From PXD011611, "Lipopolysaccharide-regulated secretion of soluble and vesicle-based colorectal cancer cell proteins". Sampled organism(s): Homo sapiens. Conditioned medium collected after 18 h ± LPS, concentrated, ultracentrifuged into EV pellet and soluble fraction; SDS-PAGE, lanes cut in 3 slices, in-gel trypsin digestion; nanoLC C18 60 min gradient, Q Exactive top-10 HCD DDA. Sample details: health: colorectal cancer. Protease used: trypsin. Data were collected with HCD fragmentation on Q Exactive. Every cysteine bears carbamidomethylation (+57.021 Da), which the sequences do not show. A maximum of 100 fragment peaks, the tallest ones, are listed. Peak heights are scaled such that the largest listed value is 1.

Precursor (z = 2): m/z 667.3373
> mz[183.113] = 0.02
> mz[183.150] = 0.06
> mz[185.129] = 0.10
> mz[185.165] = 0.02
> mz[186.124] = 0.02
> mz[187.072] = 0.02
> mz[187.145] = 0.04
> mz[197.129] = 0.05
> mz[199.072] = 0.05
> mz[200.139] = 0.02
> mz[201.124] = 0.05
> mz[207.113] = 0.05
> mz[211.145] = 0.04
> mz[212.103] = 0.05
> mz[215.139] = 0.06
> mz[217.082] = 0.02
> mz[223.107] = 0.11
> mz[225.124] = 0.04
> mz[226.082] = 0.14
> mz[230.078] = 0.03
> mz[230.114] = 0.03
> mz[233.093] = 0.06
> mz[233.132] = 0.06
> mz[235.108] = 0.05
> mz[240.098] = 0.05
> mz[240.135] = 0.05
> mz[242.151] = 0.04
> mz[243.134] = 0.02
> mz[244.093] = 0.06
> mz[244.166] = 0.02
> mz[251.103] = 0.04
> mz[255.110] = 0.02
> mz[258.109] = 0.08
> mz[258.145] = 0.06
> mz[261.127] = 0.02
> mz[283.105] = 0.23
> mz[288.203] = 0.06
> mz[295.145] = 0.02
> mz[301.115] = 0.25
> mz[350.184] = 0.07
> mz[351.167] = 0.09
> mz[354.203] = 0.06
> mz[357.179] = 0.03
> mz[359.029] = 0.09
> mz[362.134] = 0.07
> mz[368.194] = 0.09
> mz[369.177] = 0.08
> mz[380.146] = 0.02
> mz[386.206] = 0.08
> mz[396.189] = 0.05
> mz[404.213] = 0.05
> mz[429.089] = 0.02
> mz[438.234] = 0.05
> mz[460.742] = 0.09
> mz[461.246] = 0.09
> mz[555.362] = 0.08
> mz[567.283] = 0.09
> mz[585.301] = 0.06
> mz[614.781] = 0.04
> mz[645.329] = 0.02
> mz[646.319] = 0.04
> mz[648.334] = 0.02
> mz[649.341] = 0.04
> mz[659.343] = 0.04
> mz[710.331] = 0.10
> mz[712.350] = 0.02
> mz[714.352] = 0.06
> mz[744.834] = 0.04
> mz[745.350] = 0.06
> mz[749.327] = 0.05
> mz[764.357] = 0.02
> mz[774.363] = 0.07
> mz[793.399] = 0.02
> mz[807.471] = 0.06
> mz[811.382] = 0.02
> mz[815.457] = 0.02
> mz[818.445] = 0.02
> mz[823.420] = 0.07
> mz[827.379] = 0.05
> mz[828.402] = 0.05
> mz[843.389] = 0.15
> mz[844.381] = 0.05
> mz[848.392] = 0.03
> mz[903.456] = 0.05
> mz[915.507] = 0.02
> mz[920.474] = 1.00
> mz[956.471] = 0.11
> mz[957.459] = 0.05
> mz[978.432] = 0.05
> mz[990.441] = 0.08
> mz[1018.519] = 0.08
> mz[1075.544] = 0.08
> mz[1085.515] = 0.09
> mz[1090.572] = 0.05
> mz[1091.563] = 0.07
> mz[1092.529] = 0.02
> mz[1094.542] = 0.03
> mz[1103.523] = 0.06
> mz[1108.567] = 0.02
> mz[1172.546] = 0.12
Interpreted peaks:
y3: 404.213
y4: 567.283
y5: 710.331
y6: 823.420
y7: 920.474
y7++: 460.742
y9: 1090.572
b2: 244.093
b3: 301.115
y2-H2O: 258.145
y3-H2O: 386.206
y7-NH3: 903.456
b2-H2O: 226.082
b3-H2O: 283.105
b4-H2O: 396.189
int. PLE[+14.0157]: 354.203
int. PLE[+14.0157]YQ: 645.329
int. PLE[+14.0157]YQE: 774.363
y7++ isotope: 461.246
Suggested sequence: ENGLPLE[+14.0157]YQEK
Conf.: 0.90
Elemental formula: C59H92N14O21; Theoretical neutral mass: 1332.6561 Da; Protein: Gamma-glutamylcyclotransferase (GGCT, O75223); Position in protein: 149-159; Species: Homo sapiens